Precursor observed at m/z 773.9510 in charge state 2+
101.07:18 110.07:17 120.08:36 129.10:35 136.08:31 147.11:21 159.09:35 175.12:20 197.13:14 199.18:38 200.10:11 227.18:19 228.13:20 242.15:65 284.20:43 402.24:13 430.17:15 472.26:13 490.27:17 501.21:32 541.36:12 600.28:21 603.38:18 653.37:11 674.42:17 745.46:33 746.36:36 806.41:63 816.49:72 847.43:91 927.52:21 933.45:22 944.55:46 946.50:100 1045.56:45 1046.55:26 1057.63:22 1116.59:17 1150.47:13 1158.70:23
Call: GALFTLQAAASKIQK
Probability: 99%
Formula: C70H119N19O20; Monoisotopic mass: 1545.8879 Da; Explained intensity: 38%; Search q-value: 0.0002; Species: Trypanosoma brucei; Precursor neutral mass: 1545.887 Da
Fragment ions: 816.49 [y8], 242.15 [b3], 944.55 [y9], 120.08 [imm. F], 129.10 [y1-H2O], 745.46 [y7], 1158.70 [y11], 1057.63 [y10], 927.52 [y9-NH3], 147.11 [y1], 101.07 [a2], 603.38 [y5], 490.27 [b5], 674.42 [y6], 472.26 [b5-H2O], 653.37 [y12++]

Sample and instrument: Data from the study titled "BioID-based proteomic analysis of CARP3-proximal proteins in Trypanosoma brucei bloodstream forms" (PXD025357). Organism of origin: Trypanosoma brucei. Recorded for this sample: material: cells; time: bloodstream form. Protein digestion was performed with trypsin. The mass spectrometer used for acquisition was Q Exactive. Note that fragments of known charge are reported as if singly charged.